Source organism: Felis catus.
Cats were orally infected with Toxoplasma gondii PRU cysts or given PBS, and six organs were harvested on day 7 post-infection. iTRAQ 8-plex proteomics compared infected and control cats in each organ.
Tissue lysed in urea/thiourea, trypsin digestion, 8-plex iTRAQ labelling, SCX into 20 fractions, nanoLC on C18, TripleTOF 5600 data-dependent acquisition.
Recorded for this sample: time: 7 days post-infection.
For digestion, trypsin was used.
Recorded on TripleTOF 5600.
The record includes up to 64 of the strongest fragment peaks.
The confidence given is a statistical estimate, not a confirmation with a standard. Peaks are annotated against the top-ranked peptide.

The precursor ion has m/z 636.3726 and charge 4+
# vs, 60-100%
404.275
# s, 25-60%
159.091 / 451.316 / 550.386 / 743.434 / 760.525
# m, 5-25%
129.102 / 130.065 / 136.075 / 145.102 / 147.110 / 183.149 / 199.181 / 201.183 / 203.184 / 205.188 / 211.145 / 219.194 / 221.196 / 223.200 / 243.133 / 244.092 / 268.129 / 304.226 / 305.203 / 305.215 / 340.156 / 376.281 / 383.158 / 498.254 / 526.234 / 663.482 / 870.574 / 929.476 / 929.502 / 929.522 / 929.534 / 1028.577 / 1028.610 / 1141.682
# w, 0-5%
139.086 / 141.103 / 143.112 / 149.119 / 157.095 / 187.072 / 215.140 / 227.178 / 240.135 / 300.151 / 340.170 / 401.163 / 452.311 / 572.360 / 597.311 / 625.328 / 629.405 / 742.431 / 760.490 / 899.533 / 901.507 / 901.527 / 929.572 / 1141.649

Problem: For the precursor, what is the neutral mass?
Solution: 2541.461 Da, found by subtracting 1.00728 from the m/z and multiplying the difference by 4.

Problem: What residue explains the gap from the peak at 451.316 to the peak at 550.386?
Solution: Taking the difference yields 99.070, in agreement with valine (V), residue mass 99.068.

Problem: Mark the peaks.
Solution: int(GV-CO) 129.102; int(GV) 157.095; W immonium 159.091; int(PI-CO) 183.149; int(EG) 187.072; int(LI-CO) 199.181; int(PI) 211.145; int(IE-CO) 215.140; int(LI) 227.178; int(IE) 243.133; int(DQ) 244.092; tag ion 305.215; a_1 376.281; int(EGVD) 401.163; b_1 404.275; y_1 451.316; y_2 550.386; b_3 572.360; b_4 629.405; y_3 663.482; b_5 743.434; y_4 760.525; b_6 929.522; b_7 1028.577; b_8 1141.682

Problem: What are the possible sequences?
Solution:
* [+304.2054]-VPAGNWVLIEGVDQPIVK[+304.2054], 99%

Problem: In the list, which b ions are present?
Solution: b1, b3, b4, b5, b6, b7 and b8.

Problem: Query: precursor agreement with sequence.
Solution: By calculation the m/z is 636.3768, which means an error of -6.6 ppm.